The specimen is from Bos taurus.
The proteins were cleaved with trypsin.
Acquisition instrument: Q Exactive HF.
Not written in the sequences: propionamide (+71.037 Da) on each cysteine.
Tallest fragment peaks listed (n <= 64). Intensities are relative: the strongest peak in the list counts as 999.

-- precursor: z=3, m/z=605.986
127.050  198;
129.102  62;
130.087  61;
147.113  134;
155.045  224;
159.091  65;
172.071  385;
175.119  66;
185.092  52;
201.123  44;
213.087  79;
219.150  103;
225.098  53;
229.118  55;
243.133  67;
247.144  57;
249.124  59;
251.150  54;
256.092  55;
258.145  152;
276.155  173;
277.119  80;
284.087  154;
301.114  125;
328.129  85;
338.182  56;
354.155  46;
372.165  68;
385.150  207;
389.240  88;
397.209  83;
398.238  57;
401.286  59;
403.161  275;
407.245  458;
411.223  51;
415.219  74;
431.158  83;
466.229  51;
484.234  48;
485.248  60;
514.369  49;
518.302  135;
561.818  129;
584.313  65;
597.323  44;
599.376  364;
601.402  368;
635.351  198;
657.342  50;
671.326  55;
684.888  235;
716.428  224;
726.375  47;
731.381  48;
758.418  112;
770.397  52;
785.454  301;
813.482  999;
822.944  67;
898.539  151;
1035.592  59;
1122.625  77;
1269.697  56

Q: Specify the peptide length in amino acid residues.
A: Number of residues: 15.

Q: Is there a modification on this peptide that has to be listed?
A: No modification to report.

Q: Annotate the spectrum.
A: y1 = 147.113, y2 = 276.155, y3 = 389.240, y5 = 599.376, y6 = 785.454, y7 = 898.539, y8 = 1035.592, y8++ = 518.302, y9 = 1122.625, y9++ = 561.818, y10 = 1269.697, y10++ = 635.351, y11++ = 684.888, y12++ = 758.418, y13++ = 822.944, b2 = 172.071, b3 = 301.114, y1-H2O = 129.102, y1-NH3 = 130.087, y2-H2O = 258.145, b2-NH3 = 155.045, b3-NH3 = 284.087, b4-NH3 = 431.158, internal FV-CO = 219.150, internal SH = 225.098, internal IE = 243.133, internal FV = 247.144, internal EF-CO = 249.124, internal HL = 251.150, internal EF = 277.119, internal SHL = 338.182, internal FSH-H2O = 354.155, internal FSH = 372.165, internal FSHL = 485.248, imm. W = 159.091

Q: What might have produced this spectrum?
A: GNEFVFSHLWPLIEK (prob. 0.99)
Likely also present: LDSVIEFSIPDSLLIR/3 at m/z 606.34, with y1 = 175.119, b2 = 229.118, y3 = 401.286, b4 = 415.219, y4 = 514.369, y5 = 601.402, b6 = 657.342, y6 = 716.428, y7 = 813.482